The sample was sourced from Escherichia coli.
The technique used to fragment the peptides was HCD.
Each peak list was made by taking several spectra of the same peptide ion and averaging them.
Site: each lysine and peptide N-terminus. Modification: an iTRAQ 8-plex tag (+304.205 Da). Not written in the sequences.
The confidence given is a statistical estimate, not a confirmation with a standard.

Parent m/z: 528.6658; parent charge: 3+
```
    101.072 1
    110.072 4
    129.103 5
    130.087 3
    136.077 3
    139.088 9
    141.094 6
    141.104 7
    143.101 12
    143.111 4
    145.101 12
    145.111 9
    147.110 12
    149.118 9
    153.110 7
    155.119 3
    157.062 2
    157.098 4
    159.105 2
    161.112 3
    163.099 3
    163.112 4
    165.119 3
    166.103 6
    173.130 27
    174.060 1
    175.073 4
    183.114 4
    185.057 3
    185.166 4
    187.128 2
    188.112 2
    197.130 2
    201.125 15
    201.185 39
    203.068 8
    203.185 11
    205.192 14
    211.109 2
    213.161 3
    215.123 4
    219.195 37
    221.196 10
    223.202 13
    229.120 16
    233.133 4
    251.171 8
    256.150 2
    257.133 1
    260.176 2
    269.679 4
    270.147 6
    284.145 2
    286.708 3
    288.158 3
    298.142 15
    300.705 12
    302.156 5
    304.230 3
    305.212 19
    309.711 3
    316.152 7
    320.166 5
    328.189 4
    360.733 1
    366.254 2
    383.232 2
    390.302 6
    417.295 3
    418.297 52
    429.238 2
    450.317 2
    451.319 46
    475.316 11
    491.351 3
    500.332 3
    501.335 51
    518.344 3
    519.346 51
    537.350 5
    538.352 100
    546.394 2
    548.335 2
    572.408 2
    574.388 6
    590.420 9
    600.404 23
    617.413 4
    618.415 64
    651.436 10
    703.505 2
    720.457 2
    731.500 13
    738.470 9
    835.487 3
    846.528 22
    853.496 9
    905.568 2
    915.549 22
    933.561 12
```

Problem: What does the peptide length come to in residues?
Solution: Length: 9 residues.

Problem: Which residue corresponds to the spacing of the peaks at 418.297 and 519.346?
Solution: Spacing 101.049 -> threonine (T), residue mass 101.048.

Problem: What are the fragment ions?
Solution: TV-CO internal at 173.130, DS-CO internal at 175.073, TV-H2O internal at 183.114, DS-H2O internal at 185.057, VL-CO internal at 185.166, TV internal at 201.125, DS internal at 203.068, VL internal at 213.161, LD internal at 229.120, y2(2+) at 269.679, SLS-H2O internal at 270.147, SLS internal at 288.158, LDS-H2O internal at 298.142, intact tag at 305.212, LDS internal at 316.152, VLD internal at 328.189, y4-H2O(2+) at 360.733, a1 at 390.302, b1 at 418.297, TVLD internal at 429.238, y1 at 451.319, a2 at 491.351, b2-H2O at 501.335, b2 at 519.346, y2 at 538.352, a3 at 590.420, b3-H2O at 600.404, b3 at 618.415, y3 at 651.436, a4 at 703.505, y4-H2O at 720.457, b4 at 731.500, y4 at 738.470, y5-H2O at 835.487, b5 at 846.528, y5 at 853.496, a6 at 905.568, b6-H2O at 915.549, b6 at 933.561

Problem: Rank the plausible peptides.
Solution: LTVLDSLSK, almost certain, 99%

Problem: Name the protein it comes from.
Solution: Phosphoglycerate kinase (pgk, P0A799), residues 198 to 206.